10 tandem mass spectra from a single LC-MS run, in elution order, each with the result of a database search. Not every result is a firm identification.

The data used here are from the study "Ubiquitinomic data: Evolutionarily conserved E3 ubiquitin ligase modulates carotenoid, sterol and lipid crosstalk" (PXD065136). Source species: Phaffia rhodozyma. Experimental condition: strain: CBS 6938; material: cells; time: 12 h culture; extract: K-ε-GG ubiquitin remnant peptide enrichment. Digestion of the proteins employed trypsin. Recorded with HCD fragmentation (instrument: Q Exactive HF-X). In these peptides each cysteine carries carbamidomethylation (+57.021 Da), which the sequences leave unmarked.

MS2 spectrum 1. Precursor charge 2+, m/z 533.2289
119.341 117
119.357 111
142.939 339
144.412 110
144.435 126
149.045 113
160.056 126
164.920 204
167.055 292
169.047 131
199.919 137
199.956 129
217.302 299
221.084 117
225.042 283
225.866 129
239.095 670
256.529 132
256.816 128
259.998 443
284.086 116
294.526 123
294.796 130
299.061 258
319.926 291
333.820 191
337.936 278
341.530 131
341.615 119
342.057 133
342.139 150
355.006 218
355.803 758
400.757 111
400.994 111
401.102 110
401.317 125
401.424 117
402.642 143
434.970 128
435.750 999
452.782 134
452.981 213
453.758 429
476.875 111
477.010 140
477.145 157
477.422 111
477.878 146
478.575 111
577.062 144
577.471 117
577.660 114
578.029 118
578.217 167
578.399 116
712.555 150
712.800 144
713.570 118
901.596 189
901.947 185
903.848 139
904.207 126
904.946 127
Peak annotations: -
Likeliest peptide: not identified

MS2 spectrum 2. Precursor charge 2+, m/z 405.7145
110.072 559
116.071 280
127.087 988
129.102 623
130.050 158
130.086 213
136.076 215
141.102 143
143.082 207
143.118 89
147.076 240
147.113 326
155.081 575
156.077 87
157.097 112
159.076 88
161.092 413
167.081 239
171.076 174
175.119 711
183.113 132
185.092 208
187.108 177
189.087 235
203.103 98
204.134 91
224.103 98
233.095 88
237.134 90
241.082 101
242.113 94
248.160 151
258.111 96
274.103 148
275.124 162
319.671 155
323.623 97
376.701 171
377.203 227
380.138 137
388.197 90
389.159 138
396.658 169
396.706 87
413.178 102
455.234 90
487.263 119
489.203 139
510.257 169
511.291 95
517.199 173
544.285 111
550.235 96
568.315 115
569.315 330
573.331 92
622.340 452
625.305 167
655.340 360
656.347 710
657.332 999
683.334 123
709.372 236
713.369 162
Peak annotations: y1-H2O (129.102), y1-NH3 (130.086), y1 (147.113), a2 (161.092), b2-H2O (171.076), b2 (189.087), y2 (248.160), b3-H2O (258.111), precursor-H2O^2+ (396.706), y6 (622.340), y7 (709.372)
Likeliest peptide: TSSSSLTK (more likely than not, 65%)

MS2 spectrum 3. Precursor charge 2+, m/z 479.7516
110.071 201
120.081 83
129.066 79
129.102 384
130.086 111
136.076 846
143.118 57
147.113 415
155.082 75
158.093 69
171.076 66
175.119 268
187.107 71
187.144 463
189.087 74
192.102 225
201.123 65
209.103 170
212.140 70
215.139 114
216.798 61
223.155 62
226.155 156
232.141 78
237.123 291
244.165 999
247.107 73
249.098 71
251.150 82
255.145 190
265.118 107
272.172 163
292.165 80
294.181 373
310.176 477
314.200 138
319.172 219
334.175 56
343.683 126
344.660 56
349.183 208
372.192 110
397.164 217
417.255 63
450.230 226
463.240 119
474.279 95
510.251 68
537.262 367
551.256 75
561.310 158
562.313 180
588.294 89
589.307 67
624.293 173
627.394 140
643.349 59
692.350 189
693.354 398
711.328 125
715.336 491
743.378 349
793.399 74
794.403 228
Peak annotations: y1-H2O (129.102), y1-NH3 (130.086), y1 (147.113), y2-H2O (226.155), y2 (244.165), b7 (715.336)
Likeliest peptide: TGLGDRDPK (less likely, 25%)
Apparently also in the isolation window: MQHISQSSSTSSR, 3+, precursor 479.23. Ions: y1 (175.119), y3 (349.183), b3 (397.164), y4 (450.230), b4 (510.251), y5 (537.262), y6 (624.293), y7 (711.328)

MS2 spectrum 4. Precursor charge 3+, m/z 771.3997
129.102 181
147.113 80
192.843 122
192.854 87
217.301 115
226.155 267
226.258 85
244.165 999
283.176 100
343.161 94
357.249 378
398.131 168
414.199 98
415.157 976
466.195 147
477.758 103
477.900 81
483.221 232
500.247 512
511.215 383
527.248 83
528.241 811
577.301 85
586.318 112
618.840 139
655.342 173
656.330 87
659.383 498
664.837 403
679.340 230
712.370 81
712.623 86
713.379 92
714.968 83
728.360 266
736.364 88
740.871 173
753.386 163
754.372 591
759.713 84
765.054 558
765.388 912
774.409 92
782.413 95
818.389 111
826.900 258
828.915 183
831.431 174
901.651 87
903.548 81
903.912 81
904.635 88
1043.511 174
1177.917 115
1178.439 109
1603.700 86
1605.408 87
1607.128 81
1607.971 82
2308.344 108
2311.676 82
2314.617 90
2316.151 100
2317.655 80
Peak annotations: -
Likeliest peptide: not identified

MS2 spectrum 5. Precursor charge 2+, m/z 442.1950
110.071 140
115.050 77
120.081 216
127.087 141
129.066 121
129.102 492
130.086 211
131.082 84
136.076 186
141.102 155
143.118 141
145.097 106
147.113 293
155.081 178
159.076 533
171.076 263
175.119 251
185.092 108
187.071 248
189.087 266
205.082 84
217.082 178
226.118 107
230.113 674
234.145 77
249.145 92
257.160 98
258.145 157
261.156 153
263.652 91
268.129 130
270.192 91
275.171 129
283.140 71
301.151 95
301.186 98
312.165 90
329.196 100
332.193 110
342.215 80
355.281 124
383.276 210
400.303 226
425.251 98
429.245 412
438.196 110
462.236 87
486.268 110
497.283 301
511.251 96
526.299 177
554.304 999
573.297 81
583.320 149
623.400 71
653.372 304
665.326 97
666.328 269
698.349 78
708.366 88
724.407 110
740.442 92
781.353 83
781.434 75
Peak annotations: y1-H2O (129.102), y1-NH3 (130.086), y1 (147.113), a2 (189.087), b2 (217.082), y3-H2O (257.160), y3-NH3 (258.145), y3 (275.171), y5-CH4SO (429.245)
Likeliest peptide: ESSSM(ox)AAGK (less likely, 35%)

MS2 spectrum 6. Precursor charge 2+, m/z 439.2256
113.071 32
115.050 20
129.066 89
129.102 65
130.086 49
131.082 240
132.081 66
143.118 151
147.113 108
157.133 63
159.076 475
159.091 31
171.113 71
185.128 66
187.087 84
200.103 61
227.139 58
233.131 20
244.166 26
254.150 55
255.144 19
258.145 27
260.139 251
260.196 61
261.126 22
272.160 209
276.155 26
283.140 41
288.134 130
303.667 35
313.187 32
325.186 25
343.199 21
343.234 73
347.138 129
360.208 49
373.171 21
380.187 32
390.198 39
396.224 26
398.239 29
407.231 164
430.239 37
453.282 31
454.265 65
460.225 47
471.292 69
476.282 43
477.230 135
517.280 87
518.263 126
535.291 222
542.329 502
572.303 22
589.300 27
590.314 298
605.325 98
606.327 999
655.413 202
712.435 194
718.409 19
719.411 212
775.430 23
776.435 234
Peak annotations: y1-H2O (129.102), y1-NH3 (130.086), y1 (147.113), immonium W (159.091), y2-H2O (258.145), a2 (260.139), y2 (276.155), b2 (288.134), y3-NH3 (373.171), y6-NH3^2+ (380.187), y3 (390.198), y4 (477.230), y5-H2O (572.303), y5 (590.314)
Likeliest peptide: TWISNEK (highly likely, 95%)
Chemical formula: C39H60N10O13
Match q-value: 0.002
Organism: Phaffia rhodozyma
Apparently also in the isolation window: TGIETISR, 2+, precursor 438.74. Ions: b2 (159.076), b3 (272.160), y4 (476.282), y5 (605.325), y6 (718.409), y7 (775.430)

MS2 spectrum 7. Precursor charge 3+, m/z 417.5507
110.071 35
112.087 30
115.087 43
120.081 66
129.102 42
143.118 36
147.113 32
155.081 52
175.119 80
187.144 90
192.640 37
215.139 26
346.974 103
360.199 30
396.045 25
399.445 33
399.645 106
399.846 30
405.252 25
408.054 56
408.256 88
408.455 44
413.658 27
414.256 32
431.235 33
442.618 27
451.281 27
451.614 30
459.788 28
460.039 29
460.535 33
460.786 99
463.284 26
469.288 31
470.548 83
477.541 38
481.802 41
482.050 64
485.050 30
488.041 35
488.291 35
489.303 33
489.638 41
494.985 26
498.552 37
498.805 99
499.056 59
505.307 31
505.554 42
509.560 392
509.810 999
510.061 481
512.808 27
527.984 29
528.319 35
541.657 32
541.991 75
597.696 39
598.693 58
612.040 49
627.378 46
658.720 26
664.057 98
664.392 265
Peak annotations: -
Likeliest peptide: no reliable match

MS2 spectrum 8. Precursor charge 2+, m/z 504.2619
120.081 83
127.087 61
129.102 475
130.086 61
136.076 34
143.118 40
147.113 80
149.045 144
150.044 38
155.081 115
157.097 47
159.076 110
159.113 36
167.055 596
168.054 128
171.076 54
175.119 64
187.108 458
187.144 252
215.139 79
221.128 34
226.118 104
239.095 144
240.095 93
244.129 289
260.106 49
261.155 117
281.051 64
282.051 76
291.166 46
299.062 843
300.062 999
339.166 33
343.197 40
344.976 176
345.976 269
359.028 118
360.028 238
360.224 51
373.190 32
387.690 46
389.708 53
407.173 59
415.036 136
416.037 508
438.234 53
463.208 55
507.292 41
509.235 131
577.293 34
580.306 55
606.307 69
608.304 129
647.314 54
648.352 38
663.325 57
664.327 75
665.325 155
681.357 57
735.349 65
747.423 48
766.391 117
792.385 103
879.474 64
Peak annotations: y1-H2O (129.102), y1-NH3 (130.086), y1 (147.113), b3 (343.197), y7^2+ (389.708), y4 (509.235), y6-H2O (647.314), y6 (665.325)
Likeliest peptide: QTIVGTCTK (about even, 60%)
Apparently also in the isolation window: KLCVFVNK, 2+, precursor 504.29. Ions: y2 (261.155), y3 (360.224), y4 (507.292), b5 (648.352), b6 (747.423), y6 (766.391), y7 (879.474)

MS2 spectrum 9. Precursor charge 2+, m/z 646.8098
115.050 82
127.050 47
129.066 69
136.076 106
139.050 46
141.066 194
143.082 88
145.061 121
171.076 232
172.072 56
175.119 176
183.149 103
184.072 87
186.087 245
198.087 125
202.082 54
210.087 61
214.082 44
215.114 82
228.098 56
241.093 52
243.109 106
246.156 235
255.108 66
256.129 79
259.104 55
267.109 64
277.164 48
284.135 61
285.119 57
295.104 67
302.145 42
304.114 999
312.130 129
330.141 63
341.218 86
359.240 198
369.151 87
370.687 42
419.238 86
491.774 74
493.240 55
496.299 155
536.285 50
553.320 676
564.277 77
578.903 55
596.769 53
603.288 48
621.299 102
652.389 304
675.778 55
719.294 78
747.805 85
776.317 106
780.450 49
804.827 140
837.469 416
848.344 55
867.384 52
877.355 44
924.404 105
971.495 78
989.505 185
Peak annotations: -
Likeliest peptide: unassigned

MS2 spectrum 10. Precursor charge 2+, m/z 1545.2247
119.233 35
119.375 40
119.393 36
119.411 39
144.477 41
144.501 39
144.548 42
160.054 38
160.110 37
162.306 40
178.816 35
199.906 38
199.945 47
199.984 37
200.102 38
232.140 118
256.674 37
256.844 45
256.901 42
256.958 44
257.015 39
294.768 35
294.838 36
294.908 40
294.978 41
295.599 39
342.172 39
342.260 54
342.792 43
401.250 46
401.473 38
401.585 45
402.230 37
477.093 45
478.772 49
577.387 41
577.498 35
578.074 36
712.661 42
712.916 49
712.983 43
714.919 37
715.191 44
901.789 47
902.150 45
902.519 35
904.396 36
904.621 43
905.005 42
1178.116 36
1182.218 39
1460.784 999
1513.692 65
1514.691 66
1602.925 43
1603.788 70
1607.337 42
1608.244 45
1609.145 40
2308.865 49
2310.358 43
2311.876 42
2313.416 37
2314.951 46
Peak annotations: -
Likeliest peptide: none found